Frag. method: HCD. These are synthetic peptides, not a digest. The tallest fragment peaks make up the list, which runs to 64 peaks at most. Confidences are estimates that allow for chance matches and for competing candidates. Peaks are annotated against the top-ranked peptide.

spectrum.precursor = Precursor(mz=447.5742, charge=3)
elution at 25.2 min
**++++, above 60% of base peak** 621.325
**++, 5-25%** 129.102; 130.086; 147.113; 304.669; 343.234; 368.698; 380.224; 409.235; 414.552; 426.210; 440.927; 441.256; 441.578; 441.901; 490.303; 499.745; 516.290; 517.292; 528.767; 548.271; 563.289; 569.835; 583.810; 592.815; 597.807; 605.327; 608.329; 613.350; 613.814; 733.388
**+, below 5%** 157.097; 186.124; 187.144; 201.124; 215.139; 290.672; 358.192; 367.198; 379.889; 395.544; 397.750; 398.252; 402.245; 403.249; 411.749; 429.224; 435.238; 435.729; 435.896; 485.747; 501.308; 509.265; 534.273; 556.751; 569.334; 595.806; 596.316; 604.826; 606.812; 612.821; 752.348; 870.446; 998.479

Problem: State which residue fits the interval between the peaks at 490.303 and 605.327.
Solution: The observed gap, 115.024, agrees with the residue mass of aspartate (D), 115.027.

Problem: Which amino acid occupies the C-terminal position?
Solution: Lysine (K)

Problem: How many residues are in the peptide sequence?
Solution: Its length is 11 residues.

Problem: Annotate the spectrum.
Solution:
147.113 y1 +K
343.234 y3 +PV
490.303 y4 +F
605.327 y5 +D
733.388 y6 +Q
367.198 y6^2
870.446 y7 +H
435.729 y7^2
528.767 y8^2 +W
592.815 y9^2 +K
395.544 y9^3
621.325 y10^2 +G
414.552 y10^3
157.097 b2 +VG
608.329 b5 +KWH
304.669 b5^2
368.698 b6^2 +Q
426.210 b7^2 +D
998.479 b8 +F
499.745 b8^2
548.271 b9^2 +P
597.807 b10^2 +V
130.086 y1-17
358.192 y6-18^2
583.810 y9-18^2
129.102 a2
441.901 prec-17^3
186.124 int GK
509.265 int GKWH

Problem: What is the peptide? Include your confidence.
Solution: VGKWHQDFPVK
Conf.: 99%